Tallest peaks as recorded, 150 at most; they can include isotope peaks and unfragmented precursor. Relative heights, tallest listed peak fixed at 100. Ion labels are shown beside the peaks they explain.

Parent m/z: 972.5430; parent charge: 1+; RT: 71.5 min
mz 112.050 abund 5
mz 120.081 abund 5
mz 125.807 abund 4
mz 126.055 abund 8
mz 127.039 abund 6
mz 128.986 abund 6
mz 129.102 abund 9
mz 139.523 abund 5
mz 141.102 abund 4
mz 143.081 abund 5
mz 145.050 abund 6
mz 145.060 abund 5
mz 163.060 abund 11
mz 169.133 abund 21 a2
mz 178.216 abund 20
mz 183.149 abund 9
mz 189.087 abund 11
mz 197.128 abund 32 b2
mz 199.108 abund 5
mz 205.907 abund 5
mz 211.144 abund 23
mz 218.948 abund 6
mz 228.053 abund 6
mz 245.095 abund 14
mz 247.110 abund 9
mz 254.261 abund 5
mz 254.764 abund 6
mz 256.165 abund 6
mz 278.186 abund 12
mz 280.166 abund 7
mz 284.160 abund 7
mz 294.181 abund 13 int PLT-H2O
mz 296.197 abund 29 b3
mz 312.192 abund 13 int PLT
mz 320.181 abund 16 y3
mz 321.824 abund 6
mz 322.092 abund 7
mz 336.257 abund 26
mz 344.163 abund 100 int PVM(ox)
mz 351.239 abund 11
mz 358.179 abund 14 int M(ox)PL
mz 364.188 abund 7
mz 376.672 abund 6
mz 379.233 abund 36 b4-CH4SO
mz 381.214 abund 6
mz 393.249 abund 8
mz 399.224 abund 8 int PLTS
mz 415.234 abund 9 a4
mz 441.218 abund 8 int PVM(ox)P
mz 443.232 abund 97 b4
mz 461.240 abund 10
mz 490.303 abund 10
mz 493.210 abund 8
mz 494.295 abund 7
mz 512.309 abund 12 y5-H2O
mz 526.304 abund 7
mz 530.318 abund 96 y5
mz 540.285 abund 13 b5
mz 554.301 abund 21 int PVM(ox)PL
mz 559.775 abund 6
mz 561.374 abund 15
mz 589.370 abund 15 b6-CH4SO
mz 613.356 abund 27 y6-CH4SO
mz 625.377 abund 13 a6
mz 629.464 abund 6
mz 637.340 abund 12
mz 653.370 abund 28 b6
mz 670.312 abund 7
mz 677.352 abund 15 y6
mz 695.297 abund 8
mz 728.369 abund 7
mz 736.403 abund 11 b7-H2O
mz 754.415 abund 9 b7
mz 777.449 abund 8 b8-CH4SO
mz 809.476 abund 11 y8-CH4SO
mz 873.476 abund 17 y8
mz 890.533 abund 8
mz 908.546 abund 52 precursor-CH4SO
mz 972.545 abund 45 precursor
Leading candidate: VPVM(ox)PLTSI
Match confidence: confident
Modified residues: oxidation on M4 | Elemental formula: C44H77N9O13S | Calculated mass: 971.5362 Da | Mass error: -0.4 ppm | Protein's organism: Homo sapiens | Neutral mass: 971.536 Da | Residues whose order the peaks leave open: S8-I9

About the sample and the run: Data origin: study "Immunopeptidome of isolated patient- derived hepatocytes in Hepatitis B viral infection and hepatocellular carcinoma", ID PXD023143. Biological source: Homo sapiens. Sample conditions: extract: HLA-I bound peptides (immunoprecipitation). No protease was added before measurement. MS2 spectra: HCD, acquired on Orbitrap Fusion Lumos.